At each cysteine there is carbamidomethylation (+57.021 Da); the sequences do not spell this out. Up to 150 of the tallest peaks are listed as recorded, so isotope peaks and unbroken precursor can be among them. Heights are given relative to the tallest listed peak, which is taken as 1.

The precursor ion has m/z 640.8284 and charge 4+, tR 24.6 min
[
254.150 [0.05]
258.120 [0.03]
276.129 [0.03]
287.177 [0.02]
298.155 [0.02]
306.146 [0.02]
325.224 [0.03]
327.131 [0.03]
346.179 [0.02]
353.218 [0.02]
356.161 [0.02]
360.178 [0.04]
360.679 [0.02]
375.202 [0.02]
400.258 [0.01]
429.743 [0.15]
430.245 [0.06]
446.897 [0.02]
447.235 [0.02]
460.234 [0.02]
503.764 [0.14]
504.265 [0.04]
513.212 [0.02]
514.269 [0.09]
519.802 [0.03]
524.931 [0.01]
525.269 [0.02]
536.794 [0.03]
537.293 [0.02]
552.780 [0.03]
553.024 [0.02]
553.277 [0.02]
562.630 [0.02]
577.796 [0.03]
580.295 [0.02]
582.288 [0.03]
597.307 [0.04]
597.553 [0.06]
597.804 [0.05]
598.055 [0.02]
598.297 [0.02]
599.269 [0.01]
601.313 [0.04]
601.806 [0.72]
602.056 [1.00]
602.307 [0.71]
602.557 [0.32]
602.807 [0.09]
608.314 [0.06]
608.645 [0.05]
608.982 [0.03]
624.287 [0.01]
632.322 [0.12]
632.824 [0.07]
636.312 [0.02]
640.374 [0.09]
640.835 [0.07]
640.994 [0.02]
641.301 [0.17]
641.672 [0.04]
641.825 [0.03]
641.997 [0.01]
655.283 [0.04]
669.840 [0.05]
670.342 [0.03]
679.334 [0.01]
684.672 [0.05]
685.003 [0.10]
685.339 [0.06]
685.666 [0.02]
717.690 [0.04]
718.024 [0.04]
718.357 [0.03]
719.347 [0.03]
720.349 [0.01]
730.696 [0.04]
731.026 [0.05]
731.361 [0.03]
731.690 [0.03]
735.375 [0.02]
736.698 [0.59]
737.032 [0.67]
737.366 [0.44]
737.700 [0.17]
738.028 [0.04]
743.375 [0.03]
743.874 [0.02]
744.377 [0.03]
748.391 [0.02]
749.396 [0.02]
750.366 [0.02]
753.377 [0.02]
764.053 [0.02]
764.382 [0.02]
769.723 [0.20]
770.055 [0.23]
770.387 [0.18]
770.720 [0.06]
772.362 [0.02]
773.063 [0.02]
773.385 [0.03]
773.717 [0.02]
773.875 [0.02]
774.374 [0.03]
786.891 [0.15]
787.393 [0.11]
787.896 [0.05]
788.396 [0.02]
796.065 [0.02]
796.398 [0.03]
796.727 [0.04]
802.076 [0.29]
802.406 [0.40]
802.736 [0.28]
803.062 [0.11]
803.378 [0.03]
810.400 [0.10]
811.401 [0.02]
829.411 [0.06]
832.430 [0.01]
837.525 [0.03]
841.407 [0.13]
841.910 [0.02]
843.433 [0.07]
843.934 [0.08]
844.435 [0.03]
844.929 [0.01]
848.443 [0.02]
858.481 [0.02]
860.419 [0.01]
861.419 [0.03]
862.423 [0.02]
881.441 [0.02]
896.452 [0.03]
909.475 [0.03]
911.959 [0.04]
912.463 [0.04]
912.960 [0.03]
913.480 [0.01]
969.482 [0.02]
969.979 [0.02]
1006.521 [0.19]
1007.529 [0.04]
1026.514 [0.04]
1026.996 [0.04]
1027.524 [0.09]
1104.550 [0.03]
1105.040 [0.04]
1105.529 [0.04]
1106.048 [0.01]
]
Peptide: GVPVGVNDHLSFHEVDVGEELRR, 0.99
Modified residues: none
Calculated monoisotopic mass: 2559.2830 Da
Precursor error: +0.6 ppm
Matched intensity: 71%
Bonds covered: 16 of 22
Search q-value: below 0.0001
Organism: Myxococcus xanthus
Neutral mass: 2559.284 Da
Order taken from the database: G1-V2, V15-D16, V17-E19, E20-R22
Fragment matches: b3 = 254.150 | y4 2+ = 287.177 | a4 = 325.224 | b4 = 353.218 | y7 2+ = 429.743 | y7 2+ isotope = 430.245 | y11 3+ = 446.897 | y11 3+ isotope = 447.235 | y13 3+ = 524.931 | y13 3+ isotope = 525.269 | y9 2+ = 536.794 | y9 2+ isotope = 537.293 | y14 3+ = 562.630 | int. PVGVND = 582.288 | y10 2+ = 601.313 | y21 4+ = 601.806 | y21 4+ isotope = 602.056 | y21 4+ 2nd isotope = 602.307 | y21 4+ 3rd isotope = 602.557 | y15 3+ = 608.314 | y15 3+ isotope = 608.645 | y15 3+ 2nd isotope = 608.982 | y11 2+ = 669.840 | y11 2+ isotope = 670.342 | y17 3+ = 684.672 | y17 3+ isotope = 685.003 | y17 3+ 2nd isotope = 685.339 | y18 3+ = 717.690 | y18 3+ isotope = 718.024 | y18 3+ 2nd isotope = 718.357 | y19 3+ = 736.698 | y19 3+ isotope = 737.032 | y19 3+ 2nd isotope = 737.366 | y19 3+ 3rd isotope = 737.700 | y12 2+ = 743.375 | y12 2+ isotope = 743.874 | y12 2+ 2nd isotope = 744.377 | y20 3+ = 769.723 | y20 3+ isotope = 770.055 | y20 3+ 2nd isotope = 770.387 | y20 3+ 3rd isotope = 770.720 | y13 2+ = 786.891 | y13 2+ isotope = 787.393 | y13 2+ 2nd isotope = 787.896 | y13 2+ 3rd isotope = 788.396 | b22 3+ = 796.065 | b22 3+ isotope = 796.398 | b22 3+ 2nd isotope = 796.727 | y21 3+ = 802.076 | y21 3+ isotope = 802.406 | y21 3+ 2nd isotope = 802.736 | y14 2+ = 843.433 | y14 2+ isotope = 843.934 | y14 2+ 2nd isotope = 844.435 | y14 2+ 3rd isotope = 844.929 | y7 = 858.481 | y15 2+ = 911.959 | y15 2+ isotope = 912.463 | y15 2+ 2nd isotope = 912.960 | y16 2+ = 969.482 | y16 2+ isotope = 969.979 | y17 2+ = 1026.514 | y19 2+ = 1104.550

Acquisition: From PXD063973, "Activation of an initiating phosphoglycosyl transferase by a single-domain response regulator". The analysed material came from Myxococcus xanthus DK 1622. Recorded for this sample: strain: DK1622 background; material: cells. Digest: trypsin. The measurements used Orbitrap Exploris 480 as the mass spectrometer and HCD for fragmentation.